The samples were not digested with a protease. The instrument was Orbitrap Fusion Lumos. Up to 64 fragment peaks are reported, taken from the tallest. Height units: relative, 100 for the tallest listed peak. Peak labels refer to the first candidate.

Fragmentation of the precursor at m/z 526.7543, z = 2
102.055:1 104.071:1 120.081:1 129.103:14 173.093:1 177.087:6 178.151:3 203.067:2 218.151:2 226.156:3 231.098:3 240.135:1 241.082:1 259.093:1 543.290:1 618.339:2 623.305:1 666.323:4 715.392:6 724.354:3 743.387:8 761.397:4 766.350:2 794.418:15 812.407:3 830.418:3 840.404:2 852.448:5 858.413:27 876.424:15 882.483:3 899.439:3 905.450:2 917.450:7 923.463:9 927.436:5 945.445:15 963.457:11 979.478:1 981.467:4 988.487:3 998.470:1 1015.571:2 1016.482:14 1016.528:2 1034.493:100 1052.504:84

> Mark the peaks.
| m/z | ion |
|---|---|
| 177.09 | y2 |
| 666.32 | y6 |
| 794.42 | y7 |
| 923.46 | y8 |
| 259.09 | b2 |
| 543.29 | b4 |
| 761.40 | b6 |
| 876.42 | b7 |
| 963.46 | b8 |
| 905.45 | y8-H2O |
| 241.08 | b2-H2O |
| 743.39 | b6-H2O |
| 858.41 | b7-H2O |
| 945.45 | b8-H2O |
| 102.06 | a1 |
| 231.10 | a2 |
| 1052.50 | precursor |
| 120.08 | imm. F |

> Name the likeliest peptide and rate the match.
1. EEKRAFDSA	0.99

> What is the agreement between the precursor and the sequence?
m/z (calc) = 526.7540; error = +0.6 ppm.

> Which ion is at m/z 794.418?
For m/z 794.418, the assignment is y7: the last 7 residues (KRAFDSA), charge 1+.